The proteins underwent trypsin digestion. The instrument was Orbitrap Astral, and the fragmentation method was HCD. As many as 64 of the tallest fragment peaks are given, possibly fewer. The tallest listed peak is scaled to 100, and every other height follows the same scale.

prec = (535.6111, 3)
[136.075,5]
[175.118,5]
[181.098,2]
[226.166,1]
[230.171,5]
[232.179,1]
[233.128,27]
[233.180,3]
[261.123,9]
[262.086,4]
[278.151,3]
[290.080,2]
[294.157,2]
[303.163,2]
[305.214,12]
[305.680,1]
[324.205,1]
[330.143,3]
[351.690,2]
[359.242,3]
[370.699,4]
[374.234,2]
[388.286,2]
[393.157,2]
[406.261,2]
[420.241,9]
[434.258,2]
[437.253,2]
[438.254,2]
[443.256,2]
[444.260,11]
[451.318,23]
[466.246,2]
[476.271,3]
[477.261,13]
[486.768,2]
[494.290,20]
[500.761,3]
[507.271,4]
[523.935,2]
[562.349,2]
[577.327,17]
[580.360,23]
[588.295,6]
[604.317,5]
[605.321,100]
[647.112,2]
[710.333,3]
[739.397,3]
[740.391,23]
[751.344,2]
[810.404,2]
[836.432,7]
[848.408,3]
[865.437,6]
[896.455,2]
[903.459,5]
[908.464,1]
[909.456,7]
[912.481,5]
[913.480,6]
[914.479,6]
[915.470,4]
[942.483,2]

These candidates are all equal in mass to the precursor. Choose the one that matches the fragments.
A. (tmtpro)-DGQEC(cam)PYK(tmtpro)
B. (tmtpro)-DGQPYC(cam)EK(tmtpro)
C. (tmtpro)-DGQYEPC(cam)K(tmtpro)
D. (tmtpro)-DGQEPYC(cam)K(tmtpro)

(tmtpro)-DGQPYC(cam)EK(tmtpro) (B). b and y ions matched: 6 for A, 11 for B, 6 for C and 6 for D.

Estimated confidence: high
Peak assignments: Imm-Y (136.075); y_1++ (226.166); PY-CO internal (233.128); PY internal (261.123); C(cam)E-CO internal (262.086); C(cam)E internal (290.080); tag ion (305.214); y_3++ (370.699); b_1 (420.241); y_1 (451.318); b_2 (477.261); y_5++ (500.761); y_2-H2O (562.349); a_3 (577.327); y_2 (580.360); b_3-NH3 (588.295); b_3 (605.321); y_3 (740.391); b_5-NH3 (848.408); b_5 (865.437); y_4 (903.459)